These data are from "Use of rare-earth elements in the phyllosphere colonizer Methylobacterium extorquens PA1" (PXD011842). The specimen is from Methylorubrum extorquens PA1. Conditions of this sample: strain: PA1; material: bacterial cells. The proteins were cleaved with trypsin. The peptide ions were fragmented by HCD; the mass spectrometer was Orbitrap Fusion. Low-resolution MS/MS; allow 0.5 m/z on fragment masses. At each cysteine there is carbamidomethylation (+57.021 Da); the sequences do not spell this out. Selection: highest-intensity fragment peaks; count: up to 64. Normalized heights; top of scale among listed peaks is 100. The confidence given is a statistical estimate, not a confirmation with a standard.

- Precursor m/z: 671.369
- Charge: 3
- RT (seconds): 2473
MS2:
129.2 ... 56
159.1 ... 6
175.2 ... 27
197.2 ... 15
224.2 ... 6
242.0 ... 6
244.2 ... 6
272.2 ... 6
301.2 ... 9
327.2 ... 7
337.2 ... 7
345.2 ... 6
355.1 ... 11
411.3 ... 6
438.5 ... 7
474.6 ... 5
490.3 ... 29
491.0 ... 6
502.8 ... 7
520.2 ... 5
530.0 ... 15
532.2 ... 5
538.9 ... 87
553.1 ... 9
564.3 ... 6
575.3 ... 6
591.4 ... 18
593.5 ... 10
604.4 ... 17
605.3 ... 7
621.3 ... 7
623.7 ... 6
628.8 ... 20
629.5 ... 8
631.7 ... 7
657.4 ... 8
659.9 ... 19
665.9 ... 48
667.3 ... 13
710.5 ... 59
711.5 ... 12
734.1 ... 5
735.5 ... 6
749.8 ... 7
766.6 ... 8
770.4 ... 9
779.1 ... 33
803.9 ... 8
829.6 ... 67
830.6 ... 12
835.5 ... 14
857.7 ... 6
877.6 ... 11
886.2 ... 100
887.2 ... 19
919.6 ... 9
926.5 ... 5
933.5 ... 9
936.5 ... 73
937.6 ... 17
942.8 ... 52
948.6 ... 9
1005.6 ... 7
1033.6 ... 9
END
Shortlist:
* KLLTHPDRN(+0.98)GIVYTLDR (0.98)
Mods: deamidation on N9
Molecular formula: C89H146N26O27
Calculated monoisotopic mass: 2011.0851 Da
Matched intensity: 62%
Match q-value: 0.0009
Neutral mass: 2011.085 Da
Order not shown by the fragments: P6-D7, R8-N9, G10-I11, Y13-D16
Explained peaks: y1 at 175.2, b2-18 at 224.2, b2 at 242.0, y2-18 at 272.2, a3 at 327.2, b3-18 at 337.2, b3 at 355.1, b4-18 at 438.5, b9-18(2+) at 530.0, b9(2+) at 538.9, y15(3+) at 591.4, b5 at 593.5, y10(2+) at 604.4, y16(3+) at 628.8, y5 at 667.3, y12(2+) at 710.5, y6 at 766.6, y13(2+) at 779.1, y14(2+) at 829.6, y15(2+) at 886.2, b16(2+) at 919.6, y16-18(2+) or a8 at 933.5, y8 at 936.5, y8 iso1 at 937.6, y16(2+) at 942.8, y9-18 at 1033.6